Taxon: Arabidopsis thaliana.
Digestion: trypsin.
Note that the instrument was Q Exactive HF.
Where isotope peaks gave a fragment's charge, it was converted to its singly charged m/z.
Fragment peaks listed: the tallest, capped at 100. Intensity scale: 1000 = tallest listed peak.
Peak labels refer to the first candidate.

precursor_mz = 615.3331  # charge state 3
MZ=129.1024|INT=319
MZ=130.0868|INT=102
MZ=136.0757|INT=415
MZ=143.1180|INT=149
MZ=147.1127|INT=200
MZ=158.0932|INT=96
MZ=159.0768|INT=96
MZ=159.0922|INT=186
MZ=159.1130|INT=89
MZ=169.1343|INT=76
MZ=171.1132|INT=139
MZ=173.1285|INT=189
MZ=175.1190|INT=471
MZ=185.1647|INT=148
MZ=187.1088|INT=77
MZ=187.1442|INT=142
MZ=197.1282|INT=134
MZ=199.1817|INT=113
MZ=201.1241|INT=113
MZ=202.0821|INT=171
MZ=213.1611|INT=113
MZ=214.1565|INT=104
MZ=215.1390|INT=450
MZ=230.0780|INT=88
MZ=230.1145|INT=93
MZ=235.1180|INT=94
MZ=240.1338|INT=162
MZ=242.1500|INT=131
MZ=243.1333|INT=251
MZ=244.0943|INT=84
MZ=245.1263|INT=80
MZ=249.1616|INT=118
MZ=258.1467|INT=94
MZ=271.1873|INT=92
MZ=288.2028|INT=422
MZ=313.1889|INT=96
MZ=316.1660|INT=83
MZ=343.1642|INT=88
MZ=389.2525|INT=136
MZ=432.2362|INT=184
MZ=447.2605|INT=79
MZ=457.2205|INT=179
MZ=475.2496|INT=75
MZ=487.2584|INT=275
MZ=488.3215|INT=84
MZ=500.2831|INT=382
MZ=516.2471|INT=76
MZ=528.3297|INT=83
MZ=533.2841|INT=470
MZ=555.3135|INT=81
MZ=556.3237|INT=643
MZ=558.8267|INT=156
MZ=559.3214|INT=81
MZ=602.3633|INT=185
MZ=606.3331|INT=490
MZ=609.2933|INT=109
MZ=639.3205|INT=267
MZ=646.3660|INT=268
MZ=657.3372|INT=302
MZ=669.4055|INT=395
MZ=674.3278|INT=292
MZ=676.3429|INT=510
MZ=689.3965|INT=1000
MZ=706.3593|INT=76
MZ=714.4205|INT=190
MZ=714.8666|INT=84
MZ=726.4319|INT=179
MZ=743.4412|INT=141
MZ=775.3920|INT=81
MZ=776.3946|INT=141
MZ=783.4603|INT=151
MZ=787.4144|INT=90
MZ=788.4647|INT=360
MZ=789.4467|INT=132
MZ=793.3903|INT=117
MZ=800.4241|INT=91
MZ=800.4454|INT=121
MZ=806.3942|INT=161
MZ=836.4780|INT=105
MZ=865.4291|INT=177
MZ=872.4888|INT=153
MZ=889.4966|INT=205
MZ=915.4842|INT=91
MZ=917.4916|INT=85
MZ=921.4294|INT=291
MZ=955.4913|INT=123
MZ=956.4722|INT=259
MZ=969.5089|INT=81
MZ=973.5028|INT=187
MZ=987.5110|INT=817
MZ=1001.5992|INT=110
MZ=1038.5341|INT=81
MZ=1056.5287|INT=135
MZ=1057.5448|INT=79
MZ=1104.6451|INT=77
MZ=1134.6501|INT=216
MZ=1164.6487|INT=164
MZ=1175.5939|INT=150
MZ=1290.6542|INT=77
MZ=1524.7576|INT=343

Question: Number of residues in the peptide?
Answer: Peptide length = 19 residues.

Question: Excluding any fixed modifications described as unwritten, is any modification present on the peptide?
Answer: Yes, modified as follows: deamidation on N10.

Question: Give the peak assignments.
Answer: {"y_1-NH3": 158.0932, "y_1": 175.1190, "int(GGN[Deamidated])": 230.0780, "int(GTV-H2O)": 240.1338, "int(GTV)": 258.1467, "y_2": 288.2028, "int(LGGN[Deamidated])": 343.1642, "y_3": 389.2525, "y_4": 488.3215, "a_6": 528.3297, "b_6": 556.3237, "y_5": 602.3633, "b_7": 669.4055, "y_6": 689.3965, "b_8": 726.4319, "b_9": 783.4603, "y_7": 788.4647, "y_8-NH3": 872.4888, "y_8": 889.4966, "b_11": 955.4913, "b_12-H2O": 1038.5341, "b_12": 1056.5287, "y_12": 1175.5939}

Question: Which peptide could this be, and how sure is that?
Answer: GRGVSVLGGN[Deamidated]GTVSNVTLR (confidence 95%)

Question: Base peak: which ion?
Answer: You are looking at y_6 at m/z 689.3965, which corresponds to the last 6 residues (SNVTLR), charge 1+.

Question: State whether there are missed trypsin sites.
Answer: Missed after R2; count 1.

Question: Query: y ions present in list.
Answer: y1, y2, y3, y4, y5, y6, y7, y8 and y12.

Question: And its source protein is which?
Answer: AT-hook motif nuclear-localized protein 27 (AHL27, Q9S7C9), residues 138 to 156.